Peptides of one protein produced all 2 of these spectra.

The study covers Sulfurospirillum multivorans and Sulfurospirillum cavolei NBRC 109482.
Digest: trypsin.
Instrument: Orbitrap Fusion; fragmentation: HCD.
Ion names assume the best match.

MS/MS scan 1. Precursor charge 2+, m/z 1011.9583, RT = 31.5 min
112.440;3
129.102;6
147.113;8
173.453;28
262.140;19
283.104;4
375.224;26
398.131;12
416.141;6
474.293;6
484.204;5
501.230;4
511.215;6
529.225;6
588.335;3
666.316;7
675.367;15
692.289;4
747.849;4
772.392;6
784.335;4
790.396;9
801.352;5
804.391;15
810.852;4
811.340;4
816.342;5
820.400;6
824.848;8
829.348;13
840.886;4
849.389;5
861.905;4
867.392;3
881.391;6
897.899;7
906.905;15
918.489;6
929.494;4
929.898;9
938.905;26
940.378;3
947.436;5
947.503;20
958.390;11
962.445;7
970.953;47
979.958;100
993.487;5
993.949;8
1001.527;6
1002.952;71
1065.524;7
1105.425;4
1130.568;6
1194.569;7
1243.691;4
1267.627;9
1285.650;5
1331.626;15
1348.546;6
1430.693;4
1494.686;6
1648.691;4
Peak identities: y1 +K = 147.11, y2 +D = 262.14, y3 +L = 375.22, y4 +V = 474.29, y5 +N = 588.34, y6 +S = 675.37, y7 +D = 790.40, y8 +K = 918.49, y9 +M[+15.9949] = 1065.52, y10 +E = 1194.57, y11 +H = 1331.63, y11²⁺ = 666.32, y12 +Y = 1494.69, y12²⁺ = 747.85, y13²⁺ +L = 804.39, y14²⁺ +D = 861.91, y16²⁺ +GN = 947.44, b4 = 416.14, b5 +L = 529.23, b6 +Y = 692.29, b7 +H = 829.35, b8 +E = 958.39, b9 +M[+15.9949] = 1105.43, b11 +KD = 1348.55, b14 +SNV = 1648.69, b14²⁺ = 824.85, b15²⁺ +L = 881.39, b16²⁺ +D = 938.91, y1-H2O = 129.10, y9-CH4SO = 1001.53, y10-CH4SO = 1130.57, y11-CH4SO = 1267.63, y12-CH4SO = 1430.69, y13-CH4SO²⁺ = 772.39, b3-H2O = 283.10, b4-H2O = 398.13, b5-H2O = 511.22, b7-H2O = 811.34, b8-H2O = 940.38, b14-NH3²⁺ = 816.34, b16-H2O²⁺ = 929.90, a5 = 501.23, a7 = 801.35, precursor-CH4SO²⁺ = 979.96, precursor-H2O²⁺ = 1002.95
Proposed peptide: EGNDLYHEM[+15.9949]KDSNVLDK
How sure: secure, 99%

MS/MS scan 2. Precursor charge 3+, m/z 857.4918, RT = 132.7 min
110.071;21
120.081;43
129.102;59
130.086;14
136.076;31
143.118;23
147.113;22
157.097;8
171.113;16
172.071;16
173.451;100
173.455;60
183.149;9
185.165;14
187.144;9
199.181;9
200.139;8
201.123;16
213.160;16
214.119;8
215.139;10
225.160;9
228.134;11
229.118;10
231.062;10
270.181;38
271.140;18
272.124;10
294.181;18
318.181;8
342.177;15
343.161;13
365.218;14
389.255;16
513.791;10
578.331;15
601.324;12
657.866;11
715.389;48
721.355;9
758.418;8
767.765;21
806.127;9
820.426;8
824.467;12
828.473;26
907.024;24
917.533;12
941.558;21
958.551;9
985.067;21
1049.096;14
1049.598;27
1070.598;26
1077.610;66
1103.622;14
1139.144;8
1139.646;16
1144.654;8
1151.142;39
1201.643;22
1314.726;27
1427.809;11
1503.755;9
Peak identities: y1 +K = 147.11, y2 +F = 294.18, y3 +A = 365.22, y5 +NV = 578.33, y6 +H = 715.39, y7 +I = 828.47, y8 +L = 941.56, y9 +E = 1070.60, y10 +M = 1201.64, y10²⁺ = 601.32, y11 +I = 1314.73, y11²⁺ = 657.87, y12 +I = 1427.81, y16²⁺ = 907.02, y18²⁺ +GV = 985.07, y20²⁺ +GA = 1049.10, y21²⁺ +G = 1077.61, y22²⁺ +F = 1151.14, y22³⁺ = 767.77, y24³⁺ +GL = 824.47, b2 +VG = 157.10, b3 +L = 270.18, b9 = 758.42, b22²⁺ = 1103.62, b23²⁺ +A = 1139.14, y1-NH3 = 130.09, b12-H2O²⁺ = 513.79, a2 = 129.10, internal GL-CO = 143.12, internal GL = 171.11, internal VI-CO = 185.17, internal TV = 201.12, internal VI = 213.16, internal NV = 214.12, internal AGV = 228.13, internal GLF = 318.18, imm(H) = 110.07, imm(F) = 120.08, y20²⁺ isotope = 1049.60, b23²⁺ isotope = 1139.65
Proposed peptide: VGLFGGAGVGKTVIIMELIHNVAFK
How sure: secure, 99%

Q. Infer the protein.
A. ATP synthase subunit beta (atpD, A0AA86AK08, Sulfurospirillum multivorans).

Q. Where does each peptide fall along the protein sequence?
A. VGLFGGAGVGKTVIIMELIHNVAFK (148-172), EGNDLYHEMKDSNVLDK (188-204).

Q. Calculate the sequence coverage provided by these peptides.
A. That is 42 of 465 residues, so 9%.